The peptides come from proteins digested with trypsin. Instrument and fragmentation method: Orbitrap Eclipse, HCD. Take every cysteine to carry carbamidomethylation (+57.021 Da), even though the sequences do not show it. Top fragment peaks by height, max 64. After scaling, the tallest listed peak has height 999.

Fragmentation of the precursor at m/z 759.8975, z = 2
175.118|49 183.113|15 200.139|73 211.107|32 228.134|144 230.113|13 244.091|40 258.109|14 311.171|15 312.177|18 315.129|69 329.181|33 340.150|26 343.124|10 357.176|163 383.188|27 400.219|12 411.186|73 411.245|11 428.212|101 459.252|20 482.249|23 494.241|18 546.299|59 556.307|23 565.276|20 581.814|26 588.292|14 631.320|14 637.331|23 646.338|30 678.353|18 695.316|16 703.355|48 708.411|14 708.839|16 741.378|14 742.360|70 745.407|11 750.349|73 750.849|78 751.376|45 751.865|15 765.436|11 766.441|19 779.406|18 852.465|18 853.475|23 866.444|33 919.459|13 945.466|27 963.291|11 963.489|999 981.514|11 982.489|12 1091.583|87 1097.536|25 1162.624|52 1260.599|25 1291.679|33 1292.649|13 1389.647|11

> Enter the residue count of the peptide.
14 residues in total.

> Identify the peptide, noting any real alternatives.
LNEAKPSTIATSMR
Confidence: very high

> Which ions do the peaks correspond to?
175.118 y1; 494.241 y4; 565.276 y5; 678.353 y6; 779.406 y7; 866.444 y8; 963.489 y9; 482.249 y9^2; 1091.583 y10; 546.299 y10^2; 1162.624 y11; 581.814 y11^2; 646.338 y12^2; 703.355 y13^2; 228.134 b2; 357.176 b3; 428.212 b4; 556.307 b5; 637.331 y12-H2O^2; 211.107 b2-NH3; 340.150 b3-NH3; 411.186 b4-NH3; 200.139 a2; 329.181 a3; 400.219 a4; 244.091 int. NE; 315.129 int. NEA
Probably mixed in: QEYDESGPSIVHR (2+, m/z 758.85): 258.109 b2; 312.177 y2; 411.245 y3; 708.411 y6; 765.436 y7; 852.465 y8; 981.514 y9